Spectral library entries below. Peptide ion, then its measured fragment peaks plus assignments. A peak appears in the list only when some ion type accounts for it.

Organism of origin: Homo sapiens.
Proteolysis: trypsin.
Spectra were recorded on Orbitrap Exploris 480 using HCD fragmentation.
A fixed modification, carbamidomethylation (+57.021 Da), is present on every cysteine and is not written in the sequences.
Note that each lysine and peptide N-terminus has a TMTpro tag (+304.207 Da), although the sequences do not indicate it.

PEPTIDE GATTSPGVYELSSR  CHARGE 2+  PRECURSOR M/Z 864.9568
(136.075, 15) [imm Y]
(175.118, 50) [y1]
(305.214, 23) [cleaved tag]
(349.183, 15) [y3]
(362.235, 35) [b1]
(405.278, 16) [a2]
(433.272, 40) [b2]
(462.266, 64) [y4]
(534.319, 35) [b3]
(546.256, 15) [PGVYE internal]
(635.367, 34) [b4]
(704.389, 25) [b5-18]
(722.399, 79) [b5]
(754.371, 20) [y6]
(855.950, 44) [p-18(2+)]
(876.473, 29) [b7]
(975.542, 48) [b8]
(990.487, 25) [y9-17]
(1007.513, 100) [y9]
(1094.546, 49) [y10]
(1195.593, 41) [y11]
(1267.648, 27) [b10]
(1296.641, 40) [y12]
(1367.678, 33) [y13]
Confidence: 99%

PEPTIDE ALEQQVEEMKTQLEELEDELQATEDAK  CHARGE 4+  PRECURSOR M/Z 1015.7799
(242.149, 16) [QL internal]
(243.133, 18) [LE internal]
(245.076, 21) [ED internal]
(259.092, 14) [EE internal]
(305.214, 18) [cleaved tag]
(358.160, 18) [VEE internal]
(376.251, 20) [b1]
(451.319, 90) [y1]
(489.335, 30) [b2]
(522.356, 82) [y2]
(618.377, 40) [b3]
(637.382, 85) [y3]
(746.435, 30) [b4]
(766.425, 58) [y4]
(867.472, 100) [y5]
(874.493, 45) [b5]
(897.997, 84) [b10(2+)]
(920.498, 20) [y6-18]
(938.509, 64) [y6]
(948.522, 35) [b11(2+)]
(973.562, 26) [b6]
(1004.045, 15) [b12-17(2+)]
(1012.550, 55) [b12(2+)]
(1049.544, 15) [y7-17]
(1066.568, 22) [y7]
(1069.093, 38) [b13(2+)]
(1069.594, 57) [b13(2+) 13C]
(1102.604, 15) [b7]
(1133.614, 33) [b14(2+)]
(1134.115, 51) [b14(2+) 13C]
(1198.135, 40) [b15(2+)]
(1231.649, 14) [b8]
(1254.677, 15) [b16(2+)]
Confidence: 99%

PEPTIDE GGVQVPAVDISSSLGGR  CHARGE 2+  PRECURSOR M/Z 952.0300
(175.119, 12) [y1]
(305.214, 12) [cleaved tag]
(362.235, 11) [b1]
(383.192, 6) [PAVD internal]
(419.257, 9) [b2]
(490.330, 13) [a3]
(518.325, 24) [b3]
(576.308, 5) [y6]
(618.388, 7) [a4]
(646.383, 62) [b4]
(663.341, 7) [y7]
(717.457, 13) [a5]
(745.451, 60) [b5]
(776.424, 67) [y8]
(891.451, 11) [y9]
(943.025, 10) [p-18(2+)]
(1061.561, 6) [y11]
(1127.637, 10) [b9]
(1141.589, 5) [y12-17]
(1158.609, 100) [y12]
(1257.679, 18) [y13]
(1385.738, 13) [y14]
(1541.822, 6) [y16]
Confidence: 99%

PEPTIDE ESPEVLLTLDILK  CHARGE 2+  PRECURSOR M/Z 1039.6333
(305.214, 49) [cleaved tag]
(406.261, 11) [a1]
(434.256, 37) [b1]
(451.319, 100) [y1]
(521.288, 32) [b2]
(564.403, 33) [y2]
(677.486, 18) [y3]
(747.383, 21) [b4]
(792.513, 13) [y4]
(846.450, 32) [b5]
(959.536, 33) [b6]
(1006.645, 16) [y6]
(1072.619, 17) [b7]
(1401.788, 17) [b10]
(1402.783, 28) [b10 13C]
Confidence: 99%

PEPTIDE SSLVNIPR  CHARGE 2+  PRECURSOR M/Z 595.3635
(158.092, 9) [y1-17]
(175.118, 25) [y1]
(255.144, 60) [y2-17]
(272.171, 54) [y2]
(305.213, 17) [cleaved tag]
(385.254, 12) [y3]
(392.245, 12) [b1]
(479.277, 13) [b2]
(482.270, 11) [y4-17]
(499.297, 9) [y4]
(564.366, 8) [a3]
(592.361, 51) [b3]
(691.429, 48) [b4]
(711.448, 8) [y6]
(798.480, 17) [y7]
(805.471, 100) [b5]
(918.555, 21) [b6]
Confidence: 99%